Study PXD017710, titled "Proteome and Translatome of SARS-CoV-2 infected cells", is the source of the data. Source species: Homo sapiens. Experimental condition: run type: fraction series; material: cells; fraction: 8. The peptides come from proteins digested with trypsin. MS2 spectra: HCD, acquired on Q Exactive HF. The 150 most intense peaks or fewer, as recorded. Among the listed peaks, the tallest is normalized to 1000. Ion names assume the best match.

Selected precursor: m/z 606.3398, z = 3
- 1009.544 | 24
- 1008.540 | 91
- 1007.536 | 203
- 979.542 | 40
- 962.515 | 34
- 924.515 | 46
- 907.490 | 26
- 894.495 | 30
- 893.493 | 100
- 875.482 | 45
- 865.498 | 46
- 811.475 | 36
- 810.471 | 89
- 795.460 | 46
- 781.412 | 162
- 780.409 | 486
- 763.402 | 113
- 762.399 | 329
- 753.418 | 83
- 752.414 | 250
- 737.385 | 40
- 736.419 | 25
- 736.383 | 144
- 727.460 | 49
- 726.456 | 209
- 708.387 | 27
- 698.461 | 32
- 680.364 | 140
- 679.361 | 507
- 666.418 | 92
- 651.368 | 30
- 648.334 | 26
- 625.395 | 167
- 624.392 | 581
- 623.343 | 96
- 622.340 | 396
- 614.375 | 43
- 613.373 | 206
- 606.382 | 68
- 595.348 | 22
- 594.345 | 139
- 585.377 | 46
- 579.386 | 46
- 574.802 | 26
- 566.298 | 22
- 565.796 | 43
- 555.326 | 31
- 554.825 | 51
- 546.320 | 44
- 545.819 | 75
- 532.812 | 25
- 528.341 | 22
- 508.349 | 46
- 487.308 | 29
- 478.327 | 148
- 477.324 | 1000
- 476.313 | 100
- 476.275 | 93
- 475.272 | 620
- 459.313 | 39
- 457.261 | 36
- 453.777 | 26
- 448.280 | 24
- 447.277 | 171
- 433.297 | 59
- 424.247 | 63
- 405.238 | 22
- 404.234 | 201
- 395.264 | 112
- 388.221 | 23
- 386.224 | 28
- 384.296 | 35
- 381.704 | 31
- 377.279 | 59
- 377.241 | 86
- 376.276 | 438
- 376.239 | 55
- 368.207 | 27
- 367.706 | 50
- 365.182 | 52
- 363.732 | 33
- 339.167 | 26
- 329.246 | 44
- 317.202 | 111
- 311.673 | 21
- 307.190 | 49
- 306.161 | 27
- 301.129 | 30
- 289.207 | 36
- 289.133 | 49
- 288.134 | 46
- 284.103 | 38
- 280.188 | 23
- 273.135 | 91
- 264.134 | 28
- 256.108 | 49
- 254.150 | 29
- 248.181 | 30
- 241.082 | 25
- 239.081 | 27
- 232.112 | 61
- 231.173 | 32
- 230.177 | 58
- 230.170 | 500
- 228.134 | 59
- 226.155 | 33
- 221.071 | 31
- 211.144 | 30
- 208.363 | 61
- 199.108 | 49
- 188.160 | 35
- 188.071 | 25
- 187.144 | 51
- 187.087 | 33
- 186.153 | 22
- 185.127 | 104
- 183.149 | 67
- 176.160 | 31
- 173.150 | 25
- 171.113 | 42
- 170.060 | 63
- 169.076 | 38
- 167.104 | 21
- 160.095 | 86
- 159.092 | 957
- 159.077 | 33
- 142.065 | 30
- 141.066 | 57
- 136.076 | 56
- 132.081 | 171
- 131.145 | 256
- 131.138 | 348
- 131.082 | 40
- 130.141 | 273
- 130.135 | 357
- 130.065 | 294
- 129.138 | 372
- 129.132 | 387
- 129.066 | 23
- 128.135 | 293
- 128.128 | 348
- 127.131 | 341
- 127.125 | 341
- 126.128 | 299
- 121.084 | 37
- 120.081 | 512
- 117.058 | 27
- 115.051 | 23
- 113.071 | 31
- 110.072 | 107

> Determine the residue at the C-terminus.
Lysine (K)

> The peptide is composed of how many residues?
12 residues in total.

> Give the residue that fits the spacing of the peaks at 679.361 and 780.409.
The residue matching the gap of 101.048 is threonine (T), residue mass 101.048.

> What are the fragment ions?
  120.081 imm F
  121.084 imm F 13C
  126.128 tag reporter
  127.125 tag reporter
  127.131 tag reporter
  128.128 tag reporter
  128.135 tag reporter
  129.132 tag reporter
  129.138 tag reporter
  130.135 tag reporter
  130.141 tag reporter
  131.082 SA-28 internal
  131.138 tag reporter
  131.145 tag reporter
  141.066 SA-18 internal
  159.077 SA internal
  159.092 imm W
  160.095 imm W 13C
  228.134 LN internal
  230.170 tag ion
  231.173 tag ion 13C
  273.135 NW-28 internal
  289.207 a1
  301.129 NW internal
  317.202 b1
  376.239 a2
  376.276 y1
  377.279 y1 13C
  386.224 b2-18
  404.234 b2
  405.238 b2 13C
  447.277 a3
  448.280 a3 13C
  457.261 b3-18
  459.313 y2-18
  475.272 b3
  476.275 b3 13C
  477.324 y2
  478.327 y2 13C
  594.345 a4
  595.348 a4 13C
  606.382 y3-18
  622.340 b4
  623.343 b4 13C
  624.392 y3
  625.395 y3 13C
  651.368 a5
  679.361 b5
  680.364 b5 13C
  752.414 a6
  753.418 a6 13C
  762.399 b6-18
  763.402 b6-18 13C
  780.409 b6
  781.412 b6 13C
  810.471 y4
  811.475 y4 13C
  865.498 a7
  875.482 b7-18
  893.493 b7
  894.495 b7 13C
  907.490 y5-17
  924.515 y5
  979.542 a8
  1007.536 b8
  1008.540 b8 13C
  1009.544 b8 13C2

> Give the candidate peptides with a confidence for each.
[TMT6plex]-SSAFGTLNWFTK[TMT6plex] (confidence 99%)

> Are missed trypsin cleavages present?
Count: 0.

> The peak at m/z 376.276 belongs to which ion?
mz=376.276; ion=y1; description=the last residue (K), charge 1+